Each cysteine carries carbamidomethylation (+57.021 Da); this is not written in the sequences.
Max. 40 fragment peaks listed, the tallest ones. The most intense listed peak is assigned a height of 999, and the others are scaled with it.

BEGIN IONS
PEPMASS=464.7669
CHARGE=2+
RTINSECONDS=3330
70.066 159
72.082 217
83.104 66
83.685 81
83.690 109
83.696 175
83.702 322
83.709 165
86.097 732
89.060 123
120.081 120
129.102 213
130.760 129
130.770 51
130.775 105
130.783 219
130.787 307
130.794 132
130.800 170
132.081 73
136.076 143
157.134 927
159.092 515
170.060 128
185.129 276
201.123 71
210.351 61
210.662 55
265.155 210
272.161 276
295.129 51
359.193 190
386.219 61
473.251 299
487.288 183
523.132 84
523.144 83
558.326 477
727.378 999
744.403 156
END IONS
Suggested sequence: ALWAKSPGV, confident, 99%
Chemical formula: C44H69N11O11 | Monoisotopic mass: 927.5178 Da | Explained intensity: 61% | Measured neutral mass: 927.519 Da | Order not fixed by the main ion series: A1-L2, P7-V9
Fragment assignments: [(70.066, "imm(P)"), (72.082, "imm(V)"), (86.097, "imm(L/I)"), (157.134, "a2"), (159.092, "imm(W)"), (185.129, "b2"), (272.161, "y3"), (359.193, "y4"), (386.219, "internal-WAK"), (473.251, "internal-WAKS"), (487.288, "y5"), (558.326, "y6"), (727.378, "y7-NH3"), (744.403, "y7")]

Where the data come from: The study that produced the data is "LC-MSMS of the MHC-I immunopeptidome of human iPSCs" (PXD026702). Source species: Homo sapiens. No protease digestion was performed before the peptides were measured. Data acquired on Q Exactive HF.